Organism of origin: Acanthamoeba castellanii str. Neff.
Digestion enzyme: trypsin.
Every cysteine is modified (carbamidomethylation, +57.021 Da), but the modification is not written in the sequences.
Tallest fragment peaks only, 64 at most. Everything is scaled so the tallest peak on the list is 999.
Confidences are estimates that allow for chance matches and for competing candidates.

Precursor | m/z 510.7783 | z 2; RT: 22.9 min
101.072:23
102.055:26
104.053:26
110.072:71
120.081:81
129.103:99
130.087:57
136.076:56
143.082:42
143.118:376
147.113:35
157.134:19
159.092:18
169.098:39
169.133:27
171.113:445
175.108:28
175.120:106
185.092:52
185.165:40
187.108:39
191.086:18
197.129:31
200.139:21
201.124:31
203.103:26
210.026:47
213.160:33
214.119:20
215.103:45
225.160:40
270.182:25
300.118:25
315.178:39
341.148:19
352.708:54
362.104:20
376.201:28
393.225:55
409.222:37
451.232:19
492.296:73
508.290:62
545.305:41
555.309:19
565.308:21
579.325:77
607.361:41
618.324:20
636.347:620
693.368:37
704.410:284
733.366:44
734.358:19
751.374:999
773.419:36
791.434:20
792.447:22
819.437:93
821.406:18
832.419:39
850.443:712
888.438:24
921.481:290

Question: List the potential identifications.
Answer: VAVDGSVFAR
Estimated probability: 0.99

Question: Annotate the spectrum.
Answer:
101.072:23 [?]
102.055:26 [?]
104.053:26 [?]
110.072:71 [?]
120.081:81 [F immonium]
129.103:99 [?]
130.087:57 [?]
136.076:56 [?]
143.082:42 [?]
143.118:376 [a(2)]
147.113:35 [?]
157.134:19 [?]
159.092:18 [?]
169.098:39 [internal-SV-H2O]
169.133:27 [?]
171.113:445 [b(2)]
175.108:28 [?]
175.120:106 [y(1)]
185.092:52 [?]
185.165:40 [?]
187.108:39 [internal-SV]
191.086:18 [?]
197.129:31 [?]
200.139:21 [?]
201.124:31 [?]
203.103:26 [?]
210.026:47 [?]
213.160:33 [?]
214.119:20 [?]
215.103:45 [internal-VD]
225.160:40 [?]
270.182:25 [b(3)]
300.118:25 [?]
315.178:39 [?]
341.148:19 [?]
352.708:54 [?]
362.104:20 [?]
376.201:28 [y(3)-NH3]
393.225:55 [y(3)]
409.222:37 [?]
451.232:19 [?]
492.296:73 [y(4)]
508.290:62 [?]
545.305:41 [?]
555.309:19 [?]
565.308:21 [?]
579.325:77 [y(5)]
607.361:41 [?]
618.324:20 [?]
636.347:620 [y(6)]
693.368:37 [?]
704.410:284 [?]
733.366:44 [y(7)-H2O]
734.358:19 [?]
751.374:999 [y(7)]
773.419:36 [?]
791.434:20 [?]
792.447:22 [?]
819.437:93 [?]
821.406:18 [?]
832.419:39 [?]
850.443:712 [y(8)]
888.438:24 [?]
921.481:290 [y(9)]
Probably co-isolated: TTDPVVSFR/2 at m/z 511.27, with b(2) (203.103) | y(3) (409.222) | y(4) (508.290) | y(5) (607.361) | y(6) (704.410) | y(7) (819.437)